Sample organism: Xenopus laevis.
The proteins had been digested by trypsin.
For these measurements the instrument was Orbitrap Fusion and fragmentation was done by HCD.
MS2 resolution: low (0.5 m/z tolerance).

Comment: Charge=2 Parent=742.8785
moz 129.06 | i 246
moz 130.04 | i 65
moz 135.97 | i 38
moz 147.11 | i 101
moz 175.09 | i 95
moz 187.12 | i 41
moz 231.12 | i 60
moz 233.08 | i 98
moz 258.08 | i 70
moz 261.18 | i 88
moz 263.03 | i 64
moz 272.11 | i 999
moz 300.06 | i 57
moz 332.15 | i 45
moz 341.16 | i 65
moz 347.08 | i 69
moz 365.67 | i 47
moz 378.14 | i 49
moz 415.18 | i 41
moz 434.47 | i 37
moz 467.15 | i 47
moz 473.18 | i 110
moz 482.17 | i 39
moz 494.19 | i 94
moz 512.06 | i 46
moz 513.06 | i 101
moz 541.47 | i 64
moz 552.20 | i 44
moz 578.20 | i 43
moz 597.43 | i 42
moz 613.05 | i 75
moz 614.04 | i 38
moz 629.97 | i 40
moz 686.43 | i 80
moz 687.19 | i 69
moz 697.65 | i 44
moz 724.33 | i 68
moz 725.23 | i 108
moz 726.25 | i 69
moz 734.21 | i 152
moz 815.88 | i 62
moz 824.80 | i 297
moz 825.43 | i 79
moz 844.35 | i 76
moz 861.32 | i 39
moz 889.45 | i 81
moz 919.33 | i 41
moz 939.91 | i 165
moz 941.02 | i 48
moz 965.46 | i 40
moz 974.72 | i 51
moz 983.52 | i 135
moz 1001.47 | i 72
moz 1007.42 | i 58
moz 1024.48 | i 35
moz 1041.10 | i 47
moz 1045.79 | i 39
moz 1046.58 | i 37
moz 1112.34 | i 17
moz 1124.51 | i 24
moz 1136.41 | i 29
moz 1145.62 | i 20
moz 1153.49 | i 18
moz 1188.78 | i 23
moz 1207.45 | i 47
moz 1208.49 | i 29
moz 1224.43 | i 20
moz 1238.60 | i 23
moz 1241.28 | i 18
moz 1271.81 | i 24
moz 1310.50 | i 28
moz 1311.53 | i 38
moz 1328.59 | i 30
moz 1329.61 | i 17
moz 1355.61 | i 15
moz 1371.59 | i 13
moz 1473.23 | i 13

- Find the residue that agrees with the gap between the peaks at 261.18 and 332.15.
  The interval measures 70.97 and matches alanine (A), residue mass 71.04.

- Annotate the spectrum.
  Imm-Y 135.97; y1 175.09; a2 233.08; b2 261.18; b3 332.15; y8^2+ 513.06; y10^2+ 613.05; y11^2+ 686.43; prec-18^2+ 734.21; y7-17 844.35; y8-17 1007.42; y8 1024.48; b11 1310.50

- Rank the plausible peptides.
  LFAEYLSNESRR (0.99)

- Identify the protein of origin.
  Coatomer subunit epsilon (cope.L, A0A1L8HXP4), residues 77 to 88.

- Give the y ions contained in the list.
  y1, y8, y10 and y11.